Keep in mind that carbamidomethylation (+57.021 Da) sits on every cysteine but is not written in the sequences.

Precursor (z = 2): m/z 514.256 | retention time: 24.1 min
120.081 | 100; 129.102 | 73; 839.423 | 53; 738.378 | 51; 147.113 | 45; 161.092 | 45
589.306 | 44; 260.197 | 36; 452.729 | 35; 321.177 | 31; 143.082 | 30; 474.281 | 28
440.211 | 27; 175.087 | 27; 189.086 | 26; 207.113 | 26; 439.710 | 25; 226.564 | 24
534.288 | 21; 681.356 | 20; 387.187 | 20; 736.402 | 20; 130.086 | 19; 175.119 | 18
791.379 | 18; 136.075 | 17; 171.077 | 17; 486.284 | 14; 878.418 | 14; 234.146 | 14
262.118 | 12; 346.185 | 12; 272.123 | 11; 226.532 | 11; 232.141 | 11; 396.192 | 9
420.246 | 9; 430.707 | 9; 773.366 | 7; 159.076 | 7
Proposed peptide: STTGFNVSSK
Chance of being right: 0.99
Modified residues: none | Chemical formula: C43H70N12O17 | Calculated mass: 1026.4982 Da | Backbone bonds with an ion: 8 of 9 | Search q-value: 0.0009 | Taxon: Fervidobacterium pennivorans | Order not shown by the fragments: S1-T2
Assignments:
120.081	imm. F
129.102	y1-18
839.423	y8
738.378	y7
147.113	y1
161.092	a2
321.177	y3
189.086	b2
534.288	y5
681.356	y6
130.086	y1-17
171.077	b2-18
234.146	y2
262.118	int. FN
272.123	b3-18
420.246	y4
159.076	int. TG

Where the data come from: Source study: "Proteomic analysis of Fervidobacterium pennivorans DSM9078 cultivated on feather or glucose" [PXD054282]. Species: Fervidobacterium pennivorans DSM 9078. Sample details: strain: DSM 9078; genome: CP003260. Cleavage enzyme: trypsin. The measurements were made on Orbitrap Exploris 480.